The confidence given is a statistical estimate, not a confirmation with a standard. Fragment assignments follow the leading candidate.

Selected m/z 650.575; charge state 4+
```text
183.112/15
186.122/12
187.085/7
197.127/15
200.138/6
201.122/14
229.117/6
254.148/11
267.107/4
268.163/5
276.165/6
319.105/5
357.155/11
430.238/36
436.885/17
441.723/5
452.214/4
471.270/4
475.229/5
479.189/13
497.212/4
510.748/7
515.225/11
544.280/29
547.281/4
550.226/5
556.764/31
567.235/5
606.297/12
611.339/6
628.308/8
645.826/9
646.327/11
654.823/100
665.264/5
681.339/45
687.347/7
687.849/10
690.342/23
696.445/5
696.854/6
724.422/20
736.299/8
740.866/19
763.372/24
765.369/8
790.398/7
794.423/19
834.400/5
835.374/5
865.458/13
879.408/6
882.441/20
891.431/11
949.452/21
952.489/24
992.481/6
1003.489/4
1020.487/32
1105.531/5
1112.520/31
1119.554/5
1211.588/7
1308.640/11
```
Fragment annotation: 430.24 [y4] | 544.28 [y5] | 681.34 [y6] | 794.42 [y7] | 865.46 [y8] | 952.49 [y9] | 1112.52 [y10] | 556.76 [y10^2] | 1211.59 [y11] | 606.30 [y11^2] | 1308.64 [y12] | 654.82 [y12^2] | 436.89 [y12^3] | 690.34 [y13^2] | 740.87 [y14^2] | 790.40 [y15^2] | 186.12 [b1] | 471.27 [b3] | 763.37 [b5] | 949.45 [b6] | 475.23 [b6^2] | 1020.49 [b7] | 510.75 [b7^2] | 1119.55 [b8] | 646.33 [b10^2] | 268.16 [b2-NH3] | 183.11 [int(VT-H2O)] | 197.13 [int(PV)] | 201.12 [int(VT)] | 319.11 [int(C[Carbamidomethyl]SA)] | 357.16 [int(PVC[Carbamidomethyl])] | 479.19 [int(WYE)] | 515.23 [int(PVC[Carbamidomethyl]SA)] | 550.23 [int(YEWA)] | 628.31 [int(PVC[Carbamidomethyl]SAI)] | 665.26 [int(WYEW)]
Rank 1: [Carbamidomethyl]-KVWYEWAVTAPVC[Carbamidomethyl]SAIHNPTGR (confidence 55%) / K[Carbamidomethyl]VWYEWAVTAPVC[Carbamidomethyl]SAIHNPTGR (confidence 35%)
Positional isomers that this scan does not fully resolve.
Source protein: Protein arginine N-methyltransferase 5 (PRMT5, O14744)
Protein positions: 610-631
Protein's organism: Homo sapiens

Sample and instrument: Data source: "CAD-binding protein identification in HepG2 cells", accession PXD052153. Organism(s): Homo sapiens. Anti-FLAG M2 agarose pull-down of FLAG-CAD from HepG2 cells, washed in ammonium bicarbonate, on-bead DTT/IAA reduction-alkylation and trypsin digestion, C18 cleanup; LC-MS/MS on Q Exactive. Sample details: strain: HepG2; material: cell lysate; genotype: stable expression of FLAG-tagged CAD; treatment: pull-down with bait FLAG-CAD; extract: anti-FLAG M2 affinity purification, on-bead tryptic digest. Enzymatic digestion was performed using trypsin. The instrument was Q Exactive, and the fragmentation method was HCD.